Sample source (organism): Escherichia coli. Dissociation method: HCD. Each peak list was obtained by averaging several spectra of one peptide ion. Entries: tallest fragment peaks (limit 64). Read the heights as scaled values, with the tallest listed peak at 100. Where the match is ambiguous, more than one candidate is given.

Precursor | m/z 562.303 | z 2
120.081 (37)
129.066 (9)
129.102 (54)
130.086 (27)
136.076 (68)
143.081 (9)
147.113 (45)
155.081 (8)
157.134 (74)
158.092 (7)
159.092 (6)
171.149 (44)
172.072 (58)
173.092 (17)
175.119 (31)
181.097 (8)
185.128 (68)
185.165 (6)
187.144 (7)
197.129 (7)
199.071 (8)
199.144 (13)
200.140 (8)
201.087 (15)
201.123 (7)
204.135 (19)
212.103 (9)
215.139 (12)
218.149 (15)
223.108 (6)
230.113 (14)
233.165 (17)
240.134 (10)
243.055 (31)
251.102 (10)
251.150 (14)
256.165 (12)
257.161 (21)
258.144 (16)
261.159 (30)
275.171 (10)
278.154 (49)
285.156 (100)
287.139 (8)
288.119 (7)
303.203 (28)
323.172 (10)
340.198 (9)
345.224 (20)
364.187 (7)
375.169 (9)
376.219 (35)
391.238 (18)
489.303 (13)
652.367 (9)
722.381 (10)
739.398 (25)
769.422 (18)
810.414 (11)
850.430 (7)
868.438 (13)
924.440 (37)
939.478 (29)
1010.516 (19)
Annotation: 129.102 y1-H2O, 130.086 y1-NH3, 136.076 imm. Y, 147.113 y1, 157.134 a2, 185.128 b2, 256.165 b3, 257.161 y2-H2O, 258.144 y2-NH3, 275.171 y2, 288.119 internal AES, 364.187 internal SYL, 376.219 y3, 489.303 y4, 652.367 y5, 739.398 y6, 850.430 y7-H2O, 868.438 y7, 939.478 y8, 1010.516 y9
Interpretation: LAAESYLTQK (very high, 99%)
Monoisotopic mass: 1122.5921 Da; Backbone bonds with an ion: 9 of 9; Source protein: Uncharacterized protein YhfZ (yhfZ, P45552); Residues: 144-153; Species: Escherichia coli; Residues whose order the peaks leave open: none